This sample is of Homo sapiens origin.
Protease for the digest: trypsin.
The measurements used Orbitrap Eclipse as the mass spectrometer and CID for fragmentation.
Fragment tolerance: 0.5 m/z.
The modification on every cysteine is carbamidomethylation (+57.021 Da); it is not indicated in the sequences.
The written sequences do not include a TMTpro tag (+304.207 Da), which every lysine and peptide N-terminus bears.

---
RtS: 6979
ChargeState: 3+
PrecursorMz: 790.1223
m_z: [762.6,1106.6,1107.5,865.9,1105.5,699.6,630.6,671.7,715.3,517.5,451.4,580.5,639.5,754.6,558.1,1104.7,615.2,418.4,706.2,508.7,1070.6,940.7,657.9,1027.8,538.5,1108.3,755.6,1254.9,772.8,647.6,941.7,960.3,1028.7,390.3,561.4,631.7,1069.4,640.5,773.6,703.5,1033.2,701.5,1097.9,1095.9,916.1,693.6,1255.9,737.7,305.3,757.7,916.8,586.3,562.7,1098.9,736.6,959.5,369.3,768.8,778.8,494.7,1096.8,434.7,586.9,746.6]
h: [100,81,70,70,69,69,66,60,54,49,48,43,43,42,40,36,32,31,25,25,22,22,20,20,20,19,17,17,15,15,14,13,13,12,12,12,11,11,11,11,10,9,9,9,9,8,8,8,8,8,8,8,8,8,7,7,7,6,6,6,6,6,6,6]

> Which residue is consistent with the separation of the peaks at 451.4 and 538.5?
Taking the difference yields 87.1, in agreement with serine (S), residue mass 87.0.

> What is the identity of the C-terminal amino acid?
K = lysine.

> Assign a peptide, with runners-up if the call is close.
KMFVGGLSWDTSK (confidence 99%)

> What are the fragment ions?
y1 at 451.4 | y2 at 538.5 | y3 at 639.5 | y4 at 754.6 | y5 at 940.7 | y6 at 1027.8 | y9 at 1254.9 | b1 at 737.7 | b3(2+) at 508.7 | b4(2+) at 558.1 | b6(2+) at 615.2 | b7(2+) at 671.7 | b8(2+) at 715.3 | b10(2+) at 865.9 | b11(2+) at 916.1 | b12(2+) at 959.5 | y4-18 at 736.6 | b8-18(2+) at 706.2 | y3 M+1 at 640.5 | y4 M+1 at 755.6 | y5 M+1 at 941.7 | y6 M+1 at 1028.7 | y9 M+1 at 1255.9

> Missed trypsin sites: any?
n = 1; after K1.

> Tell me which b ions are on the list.
b1, b3, b4, b6, b7, b8, b10, b11 and b12.

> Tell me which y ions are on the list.
y1, y2, y3, y4, y5, y6 and y9.